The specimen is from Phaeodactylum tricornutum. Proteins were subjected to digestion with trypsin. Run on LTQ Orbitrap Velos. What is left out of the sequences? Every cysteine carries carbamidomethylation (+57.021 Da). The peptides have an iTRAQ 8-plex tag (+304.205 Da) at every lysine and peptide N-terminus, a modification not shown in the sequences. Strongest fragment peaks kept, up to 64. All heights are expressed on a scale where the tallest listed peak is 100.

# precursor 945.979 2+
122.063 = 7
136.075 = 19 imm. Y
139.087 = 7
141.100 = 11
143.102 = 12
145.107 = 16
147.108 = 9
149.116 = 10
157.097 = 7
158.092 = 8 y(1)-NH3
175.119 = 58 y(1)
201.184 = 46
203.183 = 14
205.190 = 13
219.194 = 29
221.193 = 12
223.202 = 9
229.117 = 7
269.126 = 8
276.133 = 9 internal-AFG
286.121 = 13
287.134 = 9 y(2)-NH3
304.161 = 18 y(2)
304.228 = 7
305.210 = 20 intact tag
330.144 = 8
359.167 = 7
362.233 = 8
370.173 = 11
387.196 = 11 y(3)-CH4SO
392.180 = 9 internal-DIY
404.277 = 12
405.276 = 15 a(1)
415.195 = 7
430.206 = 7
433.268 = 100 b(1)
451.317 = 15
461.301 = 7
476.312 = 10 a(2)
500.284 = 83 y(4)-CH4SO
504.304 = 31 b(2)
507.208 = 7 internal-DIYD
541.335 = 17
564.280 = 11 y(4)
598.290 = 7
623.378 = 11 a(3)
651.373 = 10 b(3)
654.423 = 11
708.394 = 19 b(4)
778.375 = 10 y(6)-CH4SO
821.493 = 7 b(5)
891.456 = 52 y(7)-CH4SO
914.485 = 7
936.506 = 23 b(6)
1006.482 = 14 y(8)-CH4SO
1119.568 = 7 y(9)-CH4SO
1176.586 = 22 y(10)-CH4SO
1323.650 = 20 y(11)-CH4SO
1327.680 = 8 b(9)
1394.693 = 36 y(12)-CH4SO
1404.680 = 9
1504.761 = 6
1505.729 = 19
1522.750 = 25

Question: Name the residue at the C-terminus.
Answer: R, arginine.

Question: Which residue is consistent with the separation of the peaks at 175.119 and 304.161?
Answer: A residue mass of 129.043, that of glutamate (E), matches the observed gap of 129.042.

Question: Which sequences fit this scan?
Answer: QAFGIDIYDLM(ox)ER 99%

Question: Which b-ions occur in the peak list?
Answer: b1, b2, b3, b4, b5, b6 and b9.

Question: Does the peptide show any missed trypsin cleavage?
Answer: Missed cleavages: none.

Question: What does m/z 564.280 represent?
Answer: That's y(4) at m/z 564.280, in other words the last 4 residues (LMER), charge 1+.